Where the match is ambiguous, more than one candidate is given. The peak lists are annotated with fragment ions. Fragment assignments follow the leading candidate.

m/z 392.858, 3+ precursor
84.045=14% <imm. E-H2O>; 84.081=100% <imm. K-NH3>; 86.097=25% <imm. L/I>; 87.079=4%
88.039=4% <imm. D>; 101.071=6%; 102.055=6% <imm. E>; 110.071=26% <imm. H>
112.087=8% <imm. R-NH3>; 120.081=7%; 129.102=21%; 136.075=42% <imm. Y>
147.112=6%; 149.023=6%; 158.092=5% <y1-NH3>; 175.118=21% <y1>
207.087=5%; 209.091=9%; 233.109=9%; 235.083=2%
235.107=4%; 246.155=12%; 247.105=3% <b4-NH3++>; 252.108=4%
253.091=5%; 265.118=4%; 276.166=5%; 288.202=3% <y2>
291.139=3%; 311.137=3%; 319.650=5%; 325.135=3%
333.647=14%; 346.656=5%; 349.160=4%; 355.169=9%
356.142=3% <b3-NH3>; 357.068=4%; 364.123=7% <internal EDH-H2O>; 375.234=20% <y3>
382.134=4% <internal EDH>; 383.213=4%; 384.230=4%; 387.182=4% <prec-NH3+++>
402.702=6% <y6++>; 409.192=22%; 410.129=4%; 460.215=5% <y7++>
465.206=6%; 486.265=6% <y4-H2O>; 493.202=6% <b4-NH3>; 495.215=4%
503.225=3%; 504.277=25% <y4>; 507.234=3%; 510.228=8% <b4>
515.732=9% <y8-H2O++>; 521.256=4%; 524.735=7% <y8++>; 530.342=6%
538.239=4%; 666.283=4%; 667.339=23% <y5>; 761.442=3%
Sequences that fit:
* KEDHYESLR, very strong, 99%
PTMs: none; Molecular formula: C50H77N15O18; Calculated monoisotopic mass: 1175.5571 Da; Share of listed intensity explained: 63%; Bonds covered: 8 of 8; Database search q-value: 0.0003; Protein: GTPase-activating protein GYP5 (GYP5, Q12344); Protein positions: 737-745; Taxon: Saccharomyces cerevisiae

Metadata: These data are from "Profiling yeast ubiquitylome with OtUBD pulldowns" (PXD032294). The sample was taken from Saccharomyces cerevisiae. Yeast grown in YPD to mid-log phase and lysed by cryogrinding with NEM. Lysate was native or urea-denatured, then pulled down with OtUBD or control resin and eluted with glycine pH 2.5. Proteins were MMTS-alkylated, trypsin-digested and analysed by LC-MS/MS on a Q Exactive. The sample: material: whole cell lysate, affinity pulldown eluate; medium: YPD; time: mid-exponential phase. The protein sample was treated with trypsin for digestion. Data acquired on Q Exactive.